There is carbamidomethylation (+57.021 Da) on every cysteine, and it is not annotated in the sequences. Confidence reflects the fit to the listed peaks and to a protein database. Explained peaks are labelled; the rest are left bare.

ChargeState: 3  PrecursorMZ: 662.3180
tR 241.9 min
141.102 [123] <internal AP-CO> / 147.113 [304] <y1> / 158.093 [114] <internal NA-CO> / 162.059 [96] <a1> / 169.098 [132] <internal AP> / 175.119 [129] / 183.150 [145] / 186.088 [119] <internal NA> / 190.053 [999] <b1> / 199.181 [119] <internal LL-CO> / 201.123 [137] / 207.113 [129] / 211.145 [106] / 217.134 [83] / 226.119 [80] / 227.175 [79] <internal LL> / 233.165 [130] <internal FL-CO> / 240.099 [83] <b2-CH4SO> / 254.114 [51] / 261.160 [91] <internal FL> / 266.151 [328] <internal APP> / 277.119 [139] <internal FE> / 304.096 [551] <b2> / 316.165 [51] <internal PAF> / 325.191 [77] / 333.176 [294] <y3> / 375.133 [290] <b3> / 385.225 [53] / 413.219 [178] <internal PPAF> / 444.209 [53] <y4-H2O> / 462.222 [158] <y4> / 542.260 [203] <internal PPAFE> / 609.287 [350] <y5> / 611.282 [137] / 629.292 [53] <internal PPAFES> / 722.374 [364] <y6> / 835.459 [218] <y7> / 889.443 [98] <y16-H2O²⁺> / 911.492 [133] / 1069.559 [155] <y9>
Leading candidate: (ac)-M(ox)NAPPAFESFLLFEGEK (prob. 99%)
Formula: C92H133N19O28S | Calculated monoisotopic mass: 1983.9288 Da | Intensity explained: 82% | Backbone bonds with an ion: 10 of 16 | Neutral mass: 1983.932 Da

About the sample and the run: In terms of species, the sample is from Homo sapiens. Experimental condition: material: cell line; strain: JHOS2. The proteins underwent trypsin digestion. Fragment ions were generated by HCD.